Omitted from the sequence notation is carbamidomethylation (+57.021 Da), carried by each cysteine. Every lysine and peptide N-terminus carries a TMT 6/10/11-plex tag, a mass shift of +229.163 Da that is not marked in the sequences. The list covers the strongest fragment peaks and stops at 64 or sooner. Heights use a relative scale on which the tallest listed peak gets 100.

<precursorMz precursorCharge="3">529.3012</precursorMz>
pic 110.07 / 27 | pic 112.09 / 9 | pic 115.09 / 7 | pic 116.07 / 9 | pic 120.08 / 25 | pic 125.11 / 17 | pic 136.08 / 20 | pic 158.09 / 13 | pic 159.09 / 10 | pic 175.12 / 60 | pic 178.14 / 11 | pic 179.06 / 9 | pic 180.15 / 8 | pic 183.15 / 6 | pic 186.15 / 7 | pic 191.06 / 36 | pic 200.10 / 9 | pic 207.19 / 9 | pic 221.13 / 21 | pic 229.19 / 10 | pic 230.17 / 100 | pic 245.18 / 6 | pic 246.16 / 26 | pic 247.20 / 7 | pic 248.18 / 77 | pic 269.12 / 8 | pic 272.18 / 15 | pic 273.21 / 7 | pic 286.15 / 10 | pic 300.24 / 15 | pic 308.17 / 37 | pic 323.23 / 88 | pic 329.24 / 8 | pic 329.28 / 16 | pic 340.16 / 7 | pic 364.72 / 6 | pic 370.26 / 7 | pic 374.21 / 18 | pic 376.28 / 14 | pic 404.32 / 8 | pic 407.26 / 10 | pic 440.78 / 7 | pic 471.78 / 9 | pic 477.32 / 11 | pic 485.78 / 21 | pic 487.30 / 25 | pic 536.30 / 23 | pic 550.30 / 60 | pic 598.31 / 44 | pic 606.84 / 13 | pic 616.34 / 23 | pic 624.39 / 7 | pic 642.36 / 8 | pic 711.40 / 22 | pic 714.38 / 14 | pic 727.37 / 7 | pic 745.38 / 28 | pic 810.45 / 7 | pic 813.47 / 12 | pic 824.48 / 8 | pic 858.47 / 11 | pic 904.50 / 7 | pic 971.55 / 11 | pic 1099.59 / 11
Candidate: NRDLLEEIAQR
Chance of being right: 99%
Molecular formula: C64[13C]4H117N20[15N]O22; Calculated monoisotopic mass: 1584.8787 Da; Mass error: +2.0 ppm; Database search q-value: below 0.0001; Order taken from the database: N1-D3
Ion assignments:
imm. R-NH3 112.09
y1-NH3 158.09
y1 175.12
tag ion 230.17
y2-NH3 286.15
b3 2+ 308.17
b4 2+ 364.72
y3 374.21
b6 2+ 485.78
y4 487.30
b7 2+ 550.30
b3-NH3 598.31
b8 2+ 606.84
y5 616.34
b9 2+ 642.36
b4-NH3 711.40
y6-H2O 727.37
y6 745.38
b5-NH3 824.48
y7 858.47
y8 971.55
b7 1099.59

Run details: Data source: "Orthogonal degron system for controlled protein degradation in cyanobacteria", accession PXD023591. The specimen is from Synechococcus elongatus PCC 7942 = FACHB-805. Sample details: strain: PCC 7942; method: TMT labelling, nanoLC-MS/MS Q Exactive HF-X, HCD DDA; mixed conditions: uninduced, 2 h induced, 4 h induced degron system (3 replicates each). For digestion, trypsin was used.